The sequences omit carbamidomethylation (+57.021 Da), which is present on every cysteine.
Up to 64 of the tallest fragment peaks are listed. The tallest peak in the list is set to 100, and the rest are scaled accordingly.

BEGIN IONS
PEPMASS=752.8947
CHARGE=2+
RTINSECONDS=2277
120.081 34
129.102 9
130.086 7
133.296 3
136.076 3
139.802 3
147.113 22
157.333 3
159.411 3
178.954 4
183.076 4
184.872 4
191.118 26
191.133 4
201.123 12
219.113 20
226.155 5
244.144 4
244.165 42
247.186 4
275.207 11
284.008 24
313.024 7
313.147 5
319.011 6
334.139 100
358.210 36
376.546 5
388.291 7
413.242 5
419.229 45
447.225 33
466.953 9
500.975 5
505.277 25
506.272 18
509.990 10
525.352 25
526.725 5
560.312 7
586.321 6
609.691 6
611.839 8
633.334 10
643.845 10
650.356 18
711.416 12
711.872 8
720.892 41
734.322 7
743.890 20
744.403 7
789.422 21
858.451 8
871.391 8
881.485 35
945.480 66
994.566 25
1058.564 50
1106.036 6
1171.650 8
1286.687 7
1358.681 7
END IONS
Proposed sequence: FADILSM(+15.99)ADHLKK, firm
PTMs: oxidation on M7
Precursor mass error: -0.5 ppm
Intensity explained: 66%
Bond coverage: 10 of 12
Protein: F-box only protein 30 (FBXO30, Q8TB52)
Taxon: Homo sapiens
Order not shown by the fragments: F1-A2, A8-D9
Fragment annotation: 334.139 is b(3) | 945.480 is y(8) | 1058.564 is y(9) | 419.229 is a(4) | 720.892 is parent-CH4SO++ | 881.485 is y(8)-CH4SO | 120.081 is imm(F) | 447.225 is b(4) | 191.118 is a(2) | 994.566 is y(9)-CH4SO | 525.352 is y(4) | 147.113 is y(1) | 743.890 is parent-H2O++ | 219.113 is b(2) | 711.416 is y(6) | 201.123 is int(LS) | 275.207 is y(2) | 643.845 is y(11)++ | 129.102 is y(1)-H2O | 858.451 is y(7) | 1171.650 is y(10) | 1286.687 is y(11) | 560.312 is b(5) | 130.086 is y(1)-NH3 | 1358.681 is b(12) | 388.291 is y(3) | 586.321 is y(10)++ | 413.242 is int(ADIL)

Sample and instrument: The analysed material came from Homo sapiens. Proteins were cut into peptides with trypsin. Frag. method: HCD.